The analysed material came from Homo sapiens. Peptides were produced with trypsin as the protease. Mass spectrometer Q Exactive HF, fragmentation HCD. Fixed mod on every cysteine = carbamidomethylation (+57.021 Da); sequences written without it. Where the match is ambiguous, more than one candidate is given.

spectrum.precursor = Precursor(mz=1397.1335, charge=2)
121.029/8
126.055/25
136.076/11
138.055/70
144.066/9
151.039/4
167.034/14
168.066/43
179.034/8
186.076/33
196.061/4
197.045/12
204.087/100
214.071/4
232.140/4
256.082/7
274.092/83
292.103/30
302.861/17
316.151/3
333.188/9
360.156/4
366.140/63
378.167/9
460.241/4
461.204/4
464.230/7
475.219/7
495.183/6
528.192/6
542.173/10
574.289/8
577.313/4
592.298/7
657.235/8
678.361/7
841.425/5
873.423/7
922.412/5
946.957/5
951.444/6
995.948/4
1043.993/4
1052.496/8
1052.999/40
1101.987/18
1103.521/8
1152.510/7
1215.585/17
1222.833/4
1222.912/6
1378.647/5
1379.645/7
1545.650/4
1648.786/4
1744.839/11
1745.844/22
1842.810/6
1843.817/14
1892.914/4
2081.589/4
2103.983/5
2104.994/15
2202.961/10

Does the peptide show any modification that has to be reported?
Reportable modification: yes; phosphorylation on S12.

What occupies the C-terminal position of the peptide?
It is arginine (R).

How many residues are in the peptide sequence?
23 residues in total.

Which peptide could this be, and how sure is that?
VDYLTPDFPSLS[+79.9663]YPNYYTLMTGR
Conf.: 95%

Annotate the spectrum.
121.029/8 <?>
126.055/25 <?>
136.076/11 <imm(Y)>
138.055/70 <?>
144.066/9 <?>
151.039/4 <?>
167.034/14 <?>
168.066/43 <?>
179.034/8 <?>
186.076/33 <?>
196.061/4 <?>
197.045/12 <?>
204.087/100 <?>
214.071/4 <?>
232.140/4 <y2>
256.082/7 <?>
274.092/83 <?>
292.103/30 <?>
302.861/17 <?>
316.151/3 <?>
333.188/9 <y3>
360.156/4 <b3-H2O>
366.140/63 <?>
378.167/9 <b3>
460.241/4 <?>
461.204/4 <?>
464.230/7 <y4>
475.219/7 <?>
495.183/6 <?>
528.192/6 <?>
542.173/10 <?>
574.289/8 <b5-H2O>
577.313/4 <y5>
592.298/7 <b5>
657.235/8 <?>
678.361/7 <y6>
841.425/5 <y7>
873.423/7 <?>
922.412/5 <?>
946.957/5 <?>
951.444/6 <b8>
995.948/4 <?>
1043.993/4 <?>
1052.496/8 <y18-H3PO4(2+)>
1052.999/40 <?>
1101.987/18 <?>
1103.521/8 <?>
1152.510/7 <?>
1215.585/17 <y10>
1222.833/4 <?>
1222.912/6 <?>
1378.647/5 <y11>
1379.645/7 <y11 13C>
1545.650/4 <y12>
1648.786/4 <?>
1744.839/11 <y15-H3PO4>
1745.844/22 <y15-H3PO4 13C>
1842.810/6 <y15>
1843.817/14 <?>
1892.914/4 <?>
2081.589/4 <?>
2103.983/5 <y18-H3PO4>
2104.994/15 <?>
2202.961/10 <?>

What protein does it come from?
Glycerophosphocholine cholinephosphodiesterase ENPP6 (ENPP6, Q6UWR7), residues 60 to 82.

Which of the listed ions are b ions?
b3, b5 and b8.

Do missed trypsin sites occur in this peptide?
No missed cleavages.

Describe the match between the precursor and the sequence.
The calculated m/z equals 1397.1295; accordingly, the error equals +2.8 ppm.